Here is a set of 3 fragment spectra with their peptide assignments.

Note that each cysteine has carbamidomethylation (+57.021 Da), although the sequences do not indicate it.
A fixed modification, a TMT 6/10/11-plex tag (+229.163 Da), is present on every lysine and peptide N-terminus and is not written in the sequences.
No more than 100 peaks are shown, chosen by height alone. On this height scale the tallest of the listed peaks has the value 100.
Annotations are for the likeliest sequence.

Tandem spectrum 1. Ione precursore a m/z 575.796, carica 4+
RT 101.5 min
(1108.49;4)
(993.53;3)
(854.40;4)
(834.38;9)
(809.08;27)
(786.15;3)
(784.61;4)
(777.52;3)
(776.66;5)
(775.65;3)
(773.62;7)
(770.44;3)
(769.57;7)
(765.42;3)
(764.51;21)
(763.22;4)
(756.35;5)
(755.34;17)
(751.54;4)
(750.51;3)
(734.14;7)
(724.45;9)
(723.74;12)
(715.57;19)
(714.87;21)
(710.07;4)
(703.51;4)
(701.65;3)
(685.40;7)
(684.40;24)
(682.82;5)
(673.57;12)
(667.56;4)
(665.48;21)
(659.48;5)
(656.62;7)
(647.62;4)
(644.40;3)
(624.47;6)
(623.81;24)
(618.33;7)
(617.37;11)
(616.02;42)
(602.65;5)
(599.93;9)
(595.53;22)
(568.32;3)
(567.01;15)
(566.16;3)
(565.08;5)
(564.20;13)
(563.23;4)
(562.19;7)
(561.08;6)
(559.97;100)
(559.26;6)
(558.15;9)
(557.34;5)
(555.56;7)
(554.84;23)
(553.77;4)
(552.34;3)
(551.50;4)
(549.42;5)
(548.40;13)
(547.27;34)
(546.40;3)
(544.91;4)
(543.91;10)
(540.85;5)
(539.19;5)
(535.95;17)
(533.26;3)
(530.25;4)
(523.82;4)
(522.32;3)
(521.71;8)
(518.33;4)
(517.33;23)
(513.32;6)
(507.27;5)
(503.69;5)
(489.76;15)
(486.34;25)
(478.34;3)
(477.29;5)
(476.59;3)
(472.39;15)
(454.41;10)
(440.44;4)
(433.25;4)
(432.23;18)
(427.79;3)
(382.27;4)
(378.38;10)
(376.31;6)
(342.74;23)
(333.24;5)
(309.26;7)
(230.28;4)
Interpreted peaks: y3 +SAR = 333.24, y4 +V = 432.23, y5 +D = 547.27, y6 +H = 684.40, y6++ = 342.74, y7 +A = 755.34, y7++ = 378.38, y8 +V = 854.40, y12++ = 616.02, y13++ +V = 665.48, y14+++ +H = 489.76, y17+++ +VM(+15.99)A = 595.53, b3 +ATD = 517.33, b6 +VM(+15.99)A = 834.38, b7++ +H = 486.34, b8++ +V = 535.95, b10++ +AG = 599.93, b11++ +F = 673.57, b12++ +T = 723.74, b14++ +VA = 809.08, b16+++ +HD = 623.81, y5-NH3 = 530.25, b12-H2O++ = 714.87, b13-H2O++ = 764.51, y4 isotope = 433.25, b3 isotope = 518.33, y5 isotope = 548.40, y6 isotope = 685.40, y7 isotope = 756.35
Proposed sequence: ATDVM(+15.99)AHVAGFTVAHDVSAR (99%)

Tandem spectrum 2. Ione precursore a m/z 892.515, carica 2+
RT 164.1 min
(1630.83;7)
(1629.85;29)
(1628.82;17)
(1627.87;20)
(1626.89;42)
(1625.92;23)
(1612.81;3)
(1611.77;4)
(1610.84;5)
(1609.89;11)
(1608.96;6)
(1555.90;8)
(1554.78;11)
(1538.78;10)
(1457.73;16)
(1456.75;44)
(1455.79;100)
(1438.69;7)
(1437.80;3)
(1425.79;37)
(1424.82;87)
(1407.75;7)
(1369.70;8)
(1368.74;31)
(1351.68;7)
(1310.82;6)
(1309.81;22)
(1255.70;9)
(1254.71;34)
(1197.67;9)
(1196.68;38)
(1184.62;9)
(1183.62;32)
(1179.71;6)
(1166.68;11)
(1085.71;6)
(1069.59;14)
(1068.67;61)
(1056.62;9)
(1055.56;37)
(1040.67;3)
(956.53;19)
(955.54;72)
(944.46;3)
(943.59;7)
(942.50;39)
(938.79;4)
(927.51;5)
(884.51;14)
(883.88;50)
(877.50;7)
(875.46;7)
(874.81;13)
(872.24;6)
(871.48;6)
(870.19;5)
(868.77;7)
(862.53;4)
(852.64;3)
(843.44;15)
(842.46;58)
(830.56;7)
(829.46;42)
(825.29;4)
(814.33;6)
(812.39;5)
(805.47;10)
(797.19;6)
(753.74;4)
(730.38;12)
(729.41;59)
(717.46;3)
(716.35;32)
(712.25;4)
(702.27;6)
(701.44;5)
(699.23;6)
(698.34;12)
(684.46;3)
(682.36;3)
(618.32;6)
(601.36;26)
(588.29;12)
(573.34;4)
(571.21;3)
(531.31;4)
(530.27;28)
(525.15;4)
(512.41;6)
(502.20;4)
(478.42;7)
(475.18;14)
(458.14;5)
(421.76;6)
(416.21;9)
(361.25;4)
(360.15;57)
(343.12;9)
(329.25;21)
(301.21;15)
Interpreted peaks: y3 +NAR = 360.15, y4 +D = 475.18, y5 +I = 588.29, y6 +Q = 716.35, y7 +L = 829.46, y8 +L = 942.50, y9 +L = 1055.56, y10 +Q = 1183.62, y11 +A = 1254.71, y12 +N = 1368.74, y13 +S = 1455.79, b1 +V = 329.25, b2 +S = 416.21, b3 +N = 530.27, b4 +A = 601.36, b5 +Q = 729.41, b6 +L = 842.46, b7 +L = 955.54, b8 +L = 1068.67, b9 +Q = 1196.68, b10 +I = 1309.81, b11 +D = 1424.82, b12 +N = 1538.78, b13 +A = 1609.89, y3-NH3 = 343.12, y4-NH3 = 458.14, y5-NH3 = 571.21, y6-H2O = 698.34, y7-NH3 = 812.39, y10-NH3 = 1166.68, y12-NH3 = 1351.68, y13-H2O = 1437.80, y13-NH3 = 1438.69, b3-H2O = 512.41, b9-NH3 = 1179.71, b11-NH3 = 1407.75, a1 = 301.21, a3 = 502.20, a4 = 573.34, a5 = 701.44, a8 = 1040.67, parent-H2O++ = 883.88, y3 isotope = 361.25, b3 isotope = 531.31, y6 isotope = 717.46, b5 isotope = 730.38, y7 isotope = 830.56, b6 isotope = 843.44, y8 isotope = 943.59, b7 isotope = 956.53, y9 isotope = 1056.62, b8 isotope = 1069.59, y10 isotope = 1184.62, b9 isotope = 1197.67, y11 isotope = 1255.70, b10 isotope = 1310.82, y12 isotope = 1369.70, b11 isotope = 1425.79, y13 isotope = 1456.75, b13 isotope = 1610.84
Proposed sequence: VSNAQLLLQIDNAR (99%)

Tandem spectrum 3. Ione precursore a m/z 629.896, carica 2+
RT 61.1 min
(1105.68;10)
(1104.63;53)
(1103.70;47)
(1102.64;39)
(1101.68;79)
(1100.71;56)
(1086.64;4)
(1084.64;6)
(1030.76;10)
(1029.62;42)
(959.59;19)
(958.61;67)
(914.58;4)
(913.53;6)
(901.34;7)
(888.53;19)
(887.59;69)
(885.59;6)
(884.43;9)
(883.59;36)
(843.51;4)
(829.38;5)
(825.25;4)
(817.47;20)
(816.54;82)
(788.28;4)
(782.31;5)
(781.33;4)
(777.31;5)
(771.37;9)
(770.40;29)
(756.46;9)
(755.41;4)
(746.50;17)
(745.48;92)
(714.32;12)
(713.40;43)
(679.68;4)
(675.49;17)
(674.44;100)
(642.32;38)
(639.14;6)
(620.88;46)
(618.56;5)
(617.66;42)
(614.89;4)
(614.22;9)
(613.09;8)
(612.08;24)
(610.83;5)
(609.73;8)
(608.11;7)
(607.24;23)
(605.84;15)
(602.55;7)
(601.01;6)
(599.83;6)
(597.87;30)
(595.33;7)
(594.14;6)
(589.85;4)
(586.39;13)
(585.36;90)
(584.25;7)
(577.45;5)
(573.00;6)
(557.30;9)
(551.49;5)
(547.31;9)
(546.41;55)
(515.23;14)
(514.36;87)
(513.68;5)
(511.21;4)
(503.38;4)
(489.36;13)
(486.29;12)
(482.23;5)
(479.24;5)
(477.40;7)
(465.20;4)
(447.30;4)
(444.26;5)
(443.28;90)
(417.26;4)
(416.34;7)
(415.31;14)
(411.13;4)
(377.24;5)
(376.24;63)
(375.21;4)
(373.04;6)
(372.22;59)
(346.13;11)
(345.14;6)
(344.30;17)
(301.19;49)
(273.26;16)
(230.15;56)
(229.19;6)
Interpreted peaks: y1 +K = 376.24, y2 +L = 489.36, y3 +G = 546.41, y5 +GA = 674.44, y6 +A = 745.48, y7 +A = 816.54, y8 +A = 887.59, y9 +A = 958.61, b1 +A = 301.19, b2 +A = 372.22, b3 +A = 443.28, b4 +A = 514.36, b5 +A = 585.36, b6 +G = 642.32, b7 +A = 713.40, b8 +G = 770.40, b9 +L = 883.59, a1 = 273.26, a2 = 344.30, a3 = 415.31, a4 = 486.29, parent-H2O++ = 620.88, b2 isotope = 373.04, y1 isotope = 377.24, b4 isotope = 515.23, y3 isotope = 547.31, b5 isotope = 586.39, y5 isotope = 675.49, b7 isotope = 714.32, y6 isotope = 746.50, b8 isotope = 771.37, y7 isotope = 817.47, b9 isotope = 884.43, y8 isotope = 888.53, y9 isotope = 959.59
Proposed sequence: AAAAAGAGLK (99%)

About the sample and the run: Organism of origin: Mus musculus. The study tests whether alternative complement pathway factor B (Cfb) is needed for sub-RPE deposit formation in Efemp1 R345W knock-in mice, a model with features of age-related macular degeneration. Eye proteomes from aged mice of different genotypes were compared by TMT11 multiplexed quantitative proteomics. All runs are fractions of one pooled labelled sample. Enzymatic digestion was performed using trypsin. Instrument: Orbitrap Fusion Lumos (fragmentation by CID). Low-resolution MS/MS; allow 0.5 m/z on fragment masses.